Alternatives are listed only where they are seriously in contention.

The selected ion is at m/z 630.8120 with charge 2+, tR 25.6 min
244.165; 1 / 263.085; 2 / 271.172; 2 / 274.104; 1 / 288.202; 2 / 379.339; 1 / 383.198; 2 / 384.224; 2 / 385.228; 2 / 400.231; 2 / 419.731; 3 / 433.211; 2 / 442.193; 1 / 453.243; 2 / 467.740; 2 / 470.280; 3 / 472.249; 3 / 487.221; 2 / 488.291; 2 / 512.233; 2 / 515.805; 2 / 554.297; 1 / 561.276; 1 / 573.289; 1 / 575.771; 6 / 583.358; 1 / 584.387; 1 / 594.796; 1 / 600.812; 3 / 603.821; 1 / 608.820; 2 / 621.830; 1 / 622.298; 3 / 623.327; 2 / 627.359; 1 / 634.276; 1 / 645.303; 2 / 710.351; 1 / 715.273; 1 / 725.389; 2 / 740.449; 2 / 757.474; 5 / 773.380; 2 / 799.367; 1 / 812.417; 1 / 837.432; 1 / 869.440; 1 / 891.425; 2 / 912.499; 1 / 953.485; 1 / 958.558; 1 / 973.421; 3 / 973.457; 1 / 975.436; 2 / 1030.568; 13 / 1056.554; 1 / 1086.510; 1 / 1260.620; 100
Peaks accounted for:
y2-NH3 271.172
a3 274.104
y2 288.202
y4-H2O 470.280
b9^2 487.221
y4 488.291
y10^2 573.289
p-NH3^2 622.298
y5-NH3 627.359
y6-NH3 740.449
y6 757.474
b9 973.421
y9 1030.568
b10 1086.510
p 1260.620
Candidate: DDASDLRAEIR
How sure: very high, 99%
Molecular formula: C50H85N17O21
Theoretical neutral mass: 1259.6106 Da
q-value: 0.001
Organism: Caulobacter vibrioides
Neutral mass: 1259.609 Da

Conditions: The origin of the sample is Caulobacter vibrioides NA1000. Recorded for this sample: strain: NA1000; material: whole cells. The proteins underwent trypsin digestion. Acquisition was done on timsTOF Pro.